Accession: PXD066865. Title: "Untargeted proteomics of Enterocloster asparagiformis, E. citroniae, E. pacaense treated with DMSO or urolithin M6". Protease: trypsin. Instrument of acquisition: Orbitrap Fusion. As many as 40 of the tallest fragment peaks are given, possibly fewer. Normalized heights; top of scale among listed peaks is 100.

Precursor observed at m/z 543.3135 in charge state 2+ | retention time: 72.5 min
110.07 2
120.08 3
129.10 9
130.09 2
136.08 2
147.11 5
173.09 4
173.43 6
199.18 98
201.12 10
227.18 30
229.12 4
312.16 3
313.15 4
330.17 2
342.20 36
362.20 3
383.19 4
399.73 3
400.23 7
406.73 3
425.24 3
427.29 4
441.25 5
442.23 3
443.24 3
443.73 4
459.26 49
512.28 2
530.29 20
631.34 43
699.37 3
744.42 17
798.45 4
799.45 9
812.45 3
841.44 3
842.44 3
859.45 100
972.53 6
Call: LIDITAPSQK 0.99
Modified residues: none; Theoretical neutral mass: 1084.6128 Da; Precursor error: -0.3 ppm; Matched intensity: 87%; Bond coverage: 8 of 9; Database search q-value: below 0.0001; Source protein: Small ribosomal subunit protein uS10 (rpsJ, A0A3E2V8E0); Location: 73-82; Precursor neutral mass: 1084.612 Da; Residues the ladder does not order: S8-Q9
Peak assignments:
110.07 2 ?
120.08 3 ?
129.10 9 y1-H2O
130.09 2 y1-NH3
136.08 2 ?
147.11 5 y1
173.09 4 int(TA)
173.43 6 ?
199.18 98 a2
201.12 10 int(ID-CO)
227.18 30 b2
229.12 4 int(ID)
312.16 3 int(DIT-H2O)
313.15 4 int(PSQ)
330.17 2 int(DIT)
342.20 36 b3
362.20 3 y3
383.19 4 ?
399.73 3 ?
400.23 7 ?
406.73 3 ?
425.24 3 ?
427.29 4 ?
441.25 5 y4-H2O
442.23 3 y4-NH3
443.24 3 ?
443.73 4 ?
459.26 49 y4
512.28 2 y5-H2O
530.29 20 y5
631.34 43 y6
699.37 3 ?
744.42 17 y7
798.45 4 ?
799.45 9 ?
812.45 3 ?
841.44 3 y8-H2O
842.44 3 ?
859.45 100 y8
972.53 6 y9